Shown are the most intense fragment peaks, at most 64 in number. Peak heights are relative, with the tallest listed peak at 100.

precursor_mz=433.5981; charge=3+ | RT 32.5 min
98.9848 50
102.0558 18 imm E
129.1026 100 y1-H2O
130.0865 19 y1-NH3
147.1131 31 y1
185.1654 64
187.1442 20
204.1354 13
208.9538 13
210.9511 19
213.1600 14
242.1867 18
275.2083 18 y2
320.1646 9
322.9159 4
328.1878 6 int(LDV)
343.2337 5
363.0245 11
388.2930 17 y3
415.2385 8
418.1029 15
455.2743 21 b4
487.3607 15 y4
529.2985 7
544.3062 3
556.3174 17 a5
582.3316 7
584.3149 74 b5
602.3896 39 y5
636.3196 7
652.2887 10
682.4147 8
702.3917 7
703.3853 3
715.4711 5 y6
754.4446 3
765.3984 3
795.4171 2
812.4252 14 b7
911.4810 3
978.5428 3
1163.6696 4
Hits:
1. IRANELDVLKK - secure
Formula: C57H103N17O17 | Theoretical neutral mass: 1297.7718 Da | Explained intensity: 54% | Cleavages seen: 7 of 10 | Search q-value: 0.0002 | From protein: Merozoite surface protein 1 (MSP1, Q8I0U8) | Residues: 224-234 | Precursor neutral mass: 1297.772 Da | Residues the ladder does not order: I1-N4

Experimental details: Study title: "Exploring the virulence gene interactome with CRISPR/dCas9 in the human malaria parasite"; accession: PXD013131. Sample organism: Plasmodium falciparum 3D7. Sample details: strain: 3D7. Enzyme used for proteolysis: trypsin. Instrument: Q Exactive HF-X (fragmentation by HCD).